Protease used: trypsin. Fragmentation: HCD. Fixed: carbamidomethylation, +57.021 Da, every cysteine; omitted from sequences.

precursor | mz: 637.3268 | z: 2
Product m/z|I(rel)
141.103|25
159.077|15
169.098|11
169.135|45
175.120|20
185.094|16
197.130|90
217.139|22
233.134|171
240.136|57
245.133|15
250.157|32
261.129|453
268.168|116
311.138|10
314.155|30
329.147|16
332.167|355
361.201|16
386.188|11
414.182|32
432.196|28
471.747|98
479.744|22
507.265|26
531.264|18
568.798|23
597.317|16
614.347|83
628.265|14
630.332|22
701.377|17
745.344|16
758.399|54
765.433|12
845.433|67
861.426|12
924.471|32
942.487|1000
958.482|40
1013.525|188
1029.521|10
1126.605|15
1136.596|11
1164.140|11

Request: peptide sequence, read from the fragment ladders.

The precursor sits at m/z 637.3268 with charge 2+, so the neutral mass is 1272.639 Da.

y series (read from the C-terminus; start 19.018, water plus a proton):
y1 175.120: +156.102 = R
y2 361.201: +186.081 = W
y? 614.347: +253.146 = perhaps P + R (order unknown)
y? 701.377: +87.030 = S
y? 758.399: +57.022 = G
y? 845.433: +87.034 = S
y? 942.487: +97.054 = P
y? 1013.525: +71.038 = A
y? 1126.605: +113.080 = L/I
Remaining mass between the last y ion and MH+: 147.04 = M(+15.99)

For the b series, read from the N-terminus and start from a proton (1.007):
b2 261.129: +260.122 = perhaps L/I + M(+15.99), or P + Y (order unknown)
b3 332.167: +71.038 = A

That gives M(ox)LAPSGS<gap 253.146>WR; these steps do not settle the rest. L stands for leucine or isoleucine, which have the same mass.

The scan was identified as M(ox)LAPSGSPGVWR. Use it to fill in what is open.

PGV weighs 253.143, for the gap of 253.146.
The peptide's calculated mass is 1272.628 Da.

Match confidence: 99%
Labelled peaks: 175.120 [y1 +R]; 361.201 [y2 +W]; 614.347 [y5 +PGV]; 701.377 [y6 +S]; 758.399 [y7 +G]; 845.433 [y8 +S]; 942.487 [y9 +P]; 471.747 [y9^2+]; 1013.525 [y10 +A]; 507.265 [y10^2+]; 1126.605 [y11 +L]; 261.129 [b2 +M(ox)L]; 332.167 [b3 +A]; 597.317 [y5-NH3]; 924.471 [y9-H2O]; 197.130 [b2-CH4SO]; 268.168 [b3-CH4SO]; 314.155 [b3-H2O]; 233.134 [a2]; 141.103 [AP-CO internal]; 169.098 [AP internal]; 185.094 [PS internal]; 329.147 [PSGS internal]